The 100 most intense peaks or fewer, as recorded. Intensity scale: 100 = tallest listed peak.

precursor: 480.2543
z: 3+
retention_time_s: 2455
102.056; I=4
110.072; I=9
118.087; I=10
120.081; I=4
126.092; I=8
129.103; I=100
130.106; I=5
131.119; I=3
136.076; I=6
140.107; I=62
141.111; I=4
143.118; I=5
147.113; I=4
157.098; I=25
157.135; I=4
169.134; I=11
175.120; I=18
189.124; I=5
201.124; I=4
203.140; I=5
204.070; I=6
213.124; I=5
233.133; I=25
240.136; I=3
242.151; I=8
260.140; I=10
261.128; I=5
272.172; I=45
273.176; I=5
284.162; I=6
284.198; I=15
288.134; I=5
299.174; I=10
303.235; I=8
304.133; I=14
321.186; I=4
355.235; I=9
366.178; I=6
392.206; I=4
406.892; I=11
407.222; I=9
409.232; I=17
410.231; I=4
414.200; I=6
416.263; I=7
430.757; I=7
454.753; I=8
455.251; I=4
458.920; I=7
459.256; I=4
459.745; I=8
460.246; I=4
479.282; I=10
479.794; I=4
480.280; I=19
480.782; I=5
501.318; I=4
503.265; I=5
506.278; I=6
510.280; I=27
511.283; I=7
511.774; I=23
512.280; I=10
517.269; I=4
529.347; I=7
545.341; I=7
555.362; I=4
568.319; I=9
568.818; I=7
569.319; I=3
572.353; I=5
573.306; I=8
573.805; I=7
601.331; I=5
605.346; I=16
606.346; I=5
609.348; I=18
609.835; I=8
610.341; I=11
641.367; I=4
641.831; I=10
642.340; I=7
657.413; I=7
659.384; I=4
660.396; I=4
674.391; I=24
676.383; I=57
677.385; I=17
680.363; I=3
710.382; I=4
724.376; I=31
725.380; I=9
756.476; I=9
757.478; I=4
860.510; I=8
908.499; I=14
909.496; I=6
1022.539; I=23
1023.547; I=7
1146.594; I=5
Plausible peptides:
1) GVM[+15.9949]INK[+56.0262]DVTHPR (fairly confident)
Mods: oxidation on M3 and propionylation on K6 | Formula: C61H103N19O19S | Calculated monoisotopic mass: 1437.7398 Da | Error: +0.9 ppm | Intensity explained: 50% | Protein's organism: Homo sapiens | Precursor neutral mass: 1437.741 Da
Ions assigned: 110.072 = immonium H, 129.103 = a2+, 130.106 = a2+ 13C, 157.098 = b2+, 175.120 = y1+, 201.124 = int. VT, 233.133 = int. M[+15.9949]I-CO, 240.136 = b3-CH4SO+, 261.128 = int. M[+15.9949]I, 272.172 = y2+, 273.176 = y2+ 13C, 299.174 = int. NK[+56.0262], 304.133 = b3+, 392.206 = y3-NH3+, 409.232 = y3+, 414.200 = int. NK[+56.0262]D, 454.753 = y7++, 455.251 = y7++ 13C, 458.920 = parent-CH4SO+++, 459.256 = parent-CH4SO+++ 13C, 503.265 = y8-NH3++, 510.280 = y4+, 511.283 = y4+ 13C, 511.774 = y8++, 512.280 = y8++ 13C, 568.319 = y9++, 568.818 = y9++ 13C, 569.319 = y9++ 13C2, 609.348 = y5+, 609.835 = y10-CH4SO++, 610.341 = y10-CH4SO++ 13C, 641.831 = y10++, 724.376 = y6+, 725.380 = y6+ 13C, 908.499 = y7+, 909.496 = y7+ 13C, 1022.539 = y8+, 1023.547 = y8+ 13C

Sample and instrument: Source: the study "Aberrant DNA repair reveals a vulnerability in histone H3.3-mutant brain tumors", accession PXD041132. The sample was taken from Homo sapiens. Total extracts run on SDS-PAGE; histone and SNAP-H3.3 bands excised, propionylated, trypsin digested, C8 StageTip cleaned; C18 nanoLC 50-min gradient, Q Exactive HF DDA top10. The sample: strain: U2OS; material: cells (histone gel bands from total extract). Cleavage enzyme: trypsin. Fragment spectra were generated by HCD and measured on Q Exactive HF.